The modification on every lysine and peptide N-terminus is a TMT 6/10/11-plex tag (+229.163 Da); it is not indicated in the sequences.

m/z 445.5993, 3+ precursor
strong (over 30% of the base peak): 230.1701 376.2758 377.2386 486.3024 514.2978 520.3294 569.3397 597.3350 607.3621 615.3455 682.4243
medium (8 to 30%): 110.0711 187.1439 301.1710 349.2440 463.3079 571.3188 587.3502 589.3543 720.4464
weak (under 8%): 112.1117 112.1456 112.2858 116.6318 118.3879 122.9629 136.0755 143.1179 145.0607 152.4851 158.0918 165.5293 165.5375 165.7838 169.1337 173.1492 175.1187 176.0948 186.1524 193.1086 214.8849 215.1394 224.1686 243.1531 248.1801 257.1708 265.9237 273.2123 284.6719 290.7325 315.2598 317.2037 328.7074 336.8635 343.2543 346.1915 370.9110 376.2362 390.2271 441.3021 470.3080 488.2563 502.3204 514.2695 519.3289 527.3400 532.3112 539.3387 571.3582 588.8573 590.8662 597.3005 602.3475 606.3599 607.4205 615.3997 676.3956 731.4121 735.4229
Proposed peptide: FHTISGSK
Confidence: 0.99
PTMs: only the fixed ones
Error: +0.1 ppm
Bond coverage: 7 of 7
Source protein: Heterogeneous nuclear ribonucleoprotein A/B (HNRNPAB, A0A8C0S7Y3)
Location: 313-320
Organism: Canis lupus
Order not shown by the fragments: none
Annotation: 110.0711 imm. H, 145.0607 int. SG, 187.1439 int. TI-CO, 215.1394 int. TI, 230.1701 cleaved tag, 349.2440 a1, 376.2758 y1, 377.2386 b1, 463.3079 y2, 486.3024 a2, 502.3204 y3-H2O, 514.2978 b2, 520.3294 y3, 587.3502 a3, 589.3543 y4-H2O, 597.3350 b3-H2O, 607.3621 y4, 615.3455 b3, 720.4464 y5

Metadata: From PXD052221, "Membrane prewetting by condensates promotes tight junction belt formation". Sample: Canis lupus familiaris. Enzyme used for proteolysis: trypsin. Analysis was carried out on Orbitrap Fusion Lumos.